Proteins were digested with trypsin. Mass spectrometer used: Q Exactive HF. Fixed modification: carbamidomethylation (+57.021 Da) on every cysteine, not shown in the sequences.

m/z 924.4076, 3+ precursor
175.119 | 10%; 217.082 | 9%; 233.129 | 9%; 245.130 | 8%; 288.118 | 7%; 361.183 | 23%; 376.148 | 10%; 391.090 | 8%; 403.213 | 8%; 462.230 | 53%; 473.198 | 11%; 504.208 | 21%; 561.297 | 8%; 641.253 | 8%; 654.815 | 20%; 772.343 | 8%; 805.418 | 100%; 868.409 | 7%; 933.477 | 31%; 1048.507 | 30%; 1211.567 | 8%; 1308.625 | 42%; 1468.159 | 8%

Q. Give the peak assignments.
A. y(1) at 175.12; b(2) at 217.08; int. PF at 245.13; b(3) at 288.12; y(3) at 361.18; int. DPY at 376.15; int. DCD at 391.09; y(7)++ at 403.21; y(4) at 462.23; b(5) at 473.20; int. PYDQ at 504.21; y(5) at 561.30; b(7)-H2O at 641.25; y(11)++ at 654.82; b(8) at 772.34; y(7) at 805.42; b(9)-NH3 at 868.41; y(8) at 933.48; y(9) at 1048.51; y(10) at 1211.57; y(11) at 1308.63

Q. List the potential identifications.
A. TDANAADLLTSDCDPYDQPFVTGER (99%)

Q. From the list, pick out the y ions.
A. y1, y3, y4, y5, y7, y8, y9, y10 and y11.

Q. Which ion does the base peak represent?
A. m/z 805.418, ion y(7), the last 7 residues (PFVTGER), charge 1+.